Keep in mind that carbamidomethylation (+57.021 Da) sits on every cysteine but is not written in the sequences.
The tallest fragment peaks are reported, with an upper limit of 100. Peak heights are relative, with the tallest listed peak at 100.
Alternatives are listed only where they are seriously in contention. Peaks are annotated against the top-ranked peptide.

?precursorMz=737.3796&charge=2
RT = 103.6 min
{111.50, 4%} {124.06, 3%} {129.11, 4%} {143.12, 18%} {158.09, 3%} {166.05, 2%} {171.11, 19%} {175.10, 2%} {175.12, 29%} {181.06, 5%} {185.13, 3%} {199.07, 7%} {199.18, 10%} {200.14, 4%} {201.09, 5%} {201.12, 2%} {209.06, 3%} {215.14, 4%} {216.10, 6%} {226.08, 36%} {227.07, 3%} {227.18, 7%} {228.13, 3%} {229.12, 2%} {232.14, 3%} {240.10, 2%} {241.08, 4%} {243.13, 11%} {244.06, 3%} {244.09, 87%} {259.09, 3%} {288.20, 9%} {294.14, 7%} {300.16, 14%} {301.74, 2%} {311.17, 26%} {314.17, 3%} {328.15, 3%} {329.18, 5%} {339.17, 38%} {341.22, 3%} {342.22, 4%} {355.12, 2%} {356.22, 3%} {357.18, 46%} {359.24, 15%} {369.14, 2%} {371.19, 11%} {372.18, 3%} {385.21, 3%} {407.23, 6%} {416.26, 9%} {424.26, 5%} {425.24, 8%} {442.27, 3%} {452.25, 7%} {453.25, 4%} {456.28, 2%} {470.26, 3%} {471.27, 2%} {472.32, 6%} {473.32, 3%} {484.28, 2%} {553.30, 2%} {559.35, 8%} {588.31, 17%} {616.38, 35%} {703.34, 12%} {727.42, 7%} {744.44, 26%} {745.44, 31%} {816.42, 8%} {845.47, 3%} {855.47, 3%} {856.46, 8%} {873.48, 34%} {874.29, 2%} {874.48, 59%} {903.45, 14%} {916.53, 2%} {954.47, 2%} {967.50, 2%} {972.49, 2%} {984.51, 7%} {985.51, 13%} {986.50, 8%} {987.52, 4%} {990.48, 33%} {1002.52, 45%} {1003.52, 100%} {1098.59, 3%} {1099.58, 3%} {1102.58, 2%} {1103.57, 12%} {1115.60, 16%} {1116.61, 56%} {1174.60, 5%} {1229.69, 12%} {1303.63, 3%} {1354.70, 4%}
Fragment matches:
143.12 → a2
158.09 → y1-NH3
171.11 → b2
175.12 → y1
232.14 → y2
300.16 → b3
371.19 → b4
416.26 → y4
456.28 → a5
484.28 → b5
553.30 → b6-H2O
588.31 → y6
703.34 → y7
816.42 → y8
903.45 → y9
990.48 → y10
1103.57 → y11
1174.60 → y12
1303.63 → y13
Peptide call: AVEALSSLDGDLAGR (confident)
Modifications: none
Monoisotopic mass: 1472.7471 Da
Intensity explained: 19%
Cleavages seen: 11 of 14
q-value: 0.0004
Protein match: Creatine kinase B-type (CKB, P12277)
Location: 158-172
Precursor neutral mass: 1472.745 Da
Peptide ends: one end was not made by the enzyme
Order not fixed by the main ion series: A1-V2, G10-D11, L12-A13

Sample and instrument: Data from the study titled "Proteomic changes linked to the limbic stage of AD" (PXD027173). The analysed material came from Homo sapiens. Cryostat sections lysed in SDS/DTT, alkylated, ethanol precipitated; lysines chemically acetylated with NAS-d3 for global/acetylome, or Fe(III)-IMAC phosphopeptide enrichment; tryptic digestion; nanoLC C18 on Q Exactive HF-X, top20 or top15 DDA. The sample: material: brain tissue, entorhinal cortex; clinical group: Alzheimer's disease (Braak stage III-IV); extract: NAS-d3 chemical acetylation, unenriched peptides (global proteome and acetylome). The proteins were cleaved with trypsin. The data were collected using HCD fragmentation.